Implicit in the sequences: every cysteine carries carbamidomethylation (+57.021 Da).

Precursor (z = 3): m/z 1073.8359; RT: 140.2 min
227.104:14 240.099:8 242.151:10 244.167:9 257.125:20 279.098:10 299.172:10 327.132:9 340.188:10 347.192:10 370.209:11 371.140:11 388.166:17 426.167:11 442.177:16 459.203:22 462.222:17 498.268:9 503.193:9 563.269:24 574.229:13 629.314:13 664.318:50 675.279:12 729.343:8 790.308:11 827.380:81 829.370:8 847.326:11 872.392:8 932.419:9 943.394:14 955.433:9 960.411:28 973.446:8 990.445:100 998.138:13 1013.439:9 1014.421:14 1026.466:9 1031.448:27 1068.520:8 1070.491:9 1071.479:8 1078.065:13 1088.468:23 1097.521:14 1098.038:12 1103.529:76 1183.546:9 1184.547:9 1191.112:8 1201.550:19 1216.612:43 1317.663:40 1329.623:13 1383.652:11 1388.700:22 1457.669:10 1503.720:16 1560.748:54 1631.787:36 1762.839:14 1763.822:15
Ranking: {"AAMNADTDGLAGLQQMAGDATLLYYTTDEAK": "98%"}
PTMs: none
Chemical formula: C136H215N35O51S2
Calculated monoisotopic mass: 3218.4748 Da
Mass error: +3.4 ppm
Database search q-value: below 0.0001
Protein: 1,4-dihydroxy-2-naphthoyl-CoA synthase (menB, Q99V48)
Taxon: Staphylococcus aureus
Measured neutral mass: 3218.486 Da
Order not fixed by the main ion series: A1-N4, E29-K31
Fragment annotation: 990.445 [y8], 827.380 [y7], 1103.529 [y9], 1560.748 [y14], 664.318 [y6], 1216.612 [y10], 1317.663 [y11], 1631.787 [y15], 960.411 [b10], 1031.448 [b11], 563.269 [y5], 1088.468 [b12], 459.203 [b5], 1388.700 [y12], 257.125 [internal QQ], 1201.550 [b13], 388.166 [b4], 462.222 [y4], 1503.720 [y13], 442.177 [b5-NH3], 1014.421 [b11-NH3], 1762.839 [y16], 943.394 [b10-NH3], 574.229 [b6], 1329.623 [b14], 675.279 [b7], 371.140 [b4-NH3], 847.326 [b9], 790.308 [b8], 370.209 [internal LQQ], 1457.669 [b15], 299.172 [internal GLQ], 242.151 [internal LQ], 347.192 [y3], 1013.439 [b11-H2O], 1184.547 [b13-H2O iso1], 932.419 [a10], 327.132 [internal YY], 1183.546 [b13-H2O]

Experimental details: The sample under study is from Staphylococcus aureus. Conditions of this sample: material: cytoplasmic proteins; method: label-free nanoLC-MS/MS. Proteolysis was carried out with trypsin.